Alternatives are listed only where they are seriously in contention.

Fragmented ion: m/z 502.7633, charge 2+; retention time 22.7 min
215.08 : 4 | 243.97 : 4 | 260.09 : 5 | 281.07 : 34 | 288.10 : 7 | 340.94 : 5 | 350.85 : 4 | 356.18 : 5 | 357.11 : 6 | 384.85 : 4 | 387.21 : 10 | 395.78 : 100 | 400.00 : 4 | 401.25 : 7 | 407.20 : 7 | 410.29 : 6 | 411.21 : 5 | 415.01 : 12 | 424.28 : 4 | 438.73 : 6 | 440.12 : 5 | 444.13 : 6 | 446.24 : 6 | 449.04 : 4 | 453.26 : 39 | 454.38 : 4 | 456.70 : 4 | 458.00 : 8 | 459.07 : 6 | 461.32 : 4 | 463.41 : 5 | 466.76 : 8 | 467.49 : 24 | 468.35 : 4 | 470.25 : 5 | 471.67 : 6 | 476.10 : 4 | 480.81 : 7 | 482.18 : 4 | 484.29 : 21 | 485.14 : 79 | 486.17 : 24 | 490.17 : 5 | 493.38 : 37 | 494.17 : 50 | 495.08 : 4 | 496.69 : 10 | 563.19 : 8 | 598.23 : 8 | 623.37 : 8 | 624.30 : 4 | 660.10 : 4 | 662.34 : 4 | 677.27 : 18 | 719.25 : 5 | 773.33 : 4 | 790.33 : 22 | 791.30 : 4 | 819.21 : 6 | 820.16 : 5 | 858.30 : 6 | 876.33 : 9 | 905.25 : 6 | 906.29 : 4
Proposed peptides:
- VDLNRPM[Dioxidation]K [0.85]
Mass error: -0.0 ppm
Backbone bonds with an ion: 6 of 7
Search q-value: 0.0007
Neutral mass: 1003.512 Da
Stretches of unproven order: P6-M7
Peak assignments: y3 +PM[Dioxidation]K (407.20), y4 +R (563.19), y5 +N (677.27), y6 +L (790.33), y6^2 (395.78), y7^2 +D (453.26), b2 +VD (215.08), b5 +LNR (598.23), b7 +PM[Dioxidation] (858.30), y6-NH3 (773.33), prec-H2O^2 (493.38), y6 isotope (791.30)

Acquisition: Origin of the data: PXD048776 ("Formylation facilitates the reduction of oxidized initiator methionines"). Material from Escherichia coli was analysed. The sample: method: C18 nanoLC, Orbitrap Fusion Lumos, positive mode, DDA CID. Protein digestion was performed with trypsin. Tandem mass spectra were obtained by CID. MS2 resolution: low (0.5 m/z tolerance).